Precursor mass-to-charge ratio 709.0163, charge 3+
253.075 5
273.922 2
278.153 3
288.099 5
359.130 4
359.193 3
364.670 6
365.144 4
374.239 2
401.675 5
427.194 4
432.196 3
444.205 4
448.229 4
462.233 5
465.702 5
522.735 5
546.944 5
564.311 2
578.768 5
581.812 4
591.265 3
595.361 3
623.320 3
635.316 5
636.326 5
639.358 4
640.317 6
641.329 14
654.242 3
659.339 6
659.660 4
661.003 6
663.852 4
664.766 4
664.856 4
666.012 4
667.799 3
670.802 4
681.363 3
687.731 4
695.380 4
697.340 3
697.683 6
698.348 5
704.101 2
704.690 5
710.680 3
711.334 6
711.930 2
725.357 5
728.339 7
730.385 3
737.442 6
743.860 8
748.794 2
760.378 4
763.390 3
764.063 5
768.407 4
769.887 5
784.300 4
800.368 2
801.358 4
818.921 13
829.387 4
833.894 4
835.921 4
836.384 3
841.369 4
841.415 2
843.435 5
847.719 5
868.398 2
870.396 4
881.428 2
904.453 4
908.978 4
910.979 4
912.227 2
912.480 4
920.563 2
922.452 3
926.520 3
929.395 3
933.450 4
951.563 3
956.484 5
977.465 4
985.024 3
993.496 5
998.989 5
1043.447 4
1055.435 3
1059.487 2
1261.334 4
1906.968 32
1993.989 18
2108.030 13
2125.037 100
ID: MSSALTHILKNEC(+57.02)PVC(+57.02)HK
Est. probability: 99%
Elemental formula: C89H149N27O27S3
Monoisotopic mass: 2124.0278 Da
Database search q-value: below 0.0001
From protein: DUF983 domain-containing protein (SAMN05444388_101178, A0A1M6RKD0)
Organism: Flavobacterium johnsoniae
Measured neutral mass: 2124.027 Da
Order taken from the database: S3-H7, L9-K10, P14-V15, C16-K18
Interpreted peaks: 2125.037 is precursor, 1906.968 is y16, 1993.989 is y17, 728.339 is b7, 640.317 is y5, 364.670 is b7²⁺, 288.099 is b3-H2O, 636.326 is y16³⁺, 444.205 is y3, 1043.447 is y8, 929.395 is y7, 841.415 is b8, 800.368 is y6

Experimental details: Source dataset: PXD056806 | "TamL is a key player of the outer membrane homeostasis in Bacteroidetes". Organism: Flavobacterium johnsoniae. Experimental condition: medium: CYE medium. Proteolytic enzyme: trypsin. For these measurements the instrument was timsTOF Pro.